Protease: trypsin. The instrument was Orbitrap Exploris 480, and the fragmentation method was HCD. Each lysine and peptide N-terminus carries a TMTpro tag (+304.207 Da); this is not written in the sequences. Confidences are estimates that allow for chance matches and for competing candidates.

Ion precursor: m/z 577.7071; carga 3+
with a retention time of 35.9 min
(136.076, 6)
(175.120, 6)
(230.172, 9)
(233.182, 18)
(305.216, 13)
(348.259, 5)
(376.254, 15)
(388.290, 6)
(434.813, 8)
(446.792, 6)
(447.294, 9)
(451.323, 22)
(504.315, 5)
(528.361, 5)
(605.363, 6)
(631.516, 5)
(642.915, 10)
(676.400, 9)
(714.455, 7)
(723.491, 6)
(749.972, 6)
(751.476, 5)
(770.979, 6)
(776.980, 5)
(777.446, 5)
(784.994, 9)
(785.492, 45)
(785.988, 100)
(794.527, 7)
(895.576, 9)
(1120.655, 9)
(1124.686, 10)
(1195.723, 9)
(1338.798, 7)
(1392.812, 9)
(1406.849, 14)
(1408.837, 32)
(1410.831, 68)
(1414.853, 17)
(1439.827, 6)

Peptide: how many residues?
It contains 9 residues.

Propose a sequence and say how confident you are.
  AAGTATAKK 0.99

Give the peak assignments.
y1: 451.323
b1: 376.254
tag ion: 305.216
y7++: 642.915
b2: 447.294
b5: 676.400
b4: 605.363
a1: 348.259
y4++: 528.361
b3: 504.315
b6: 777.446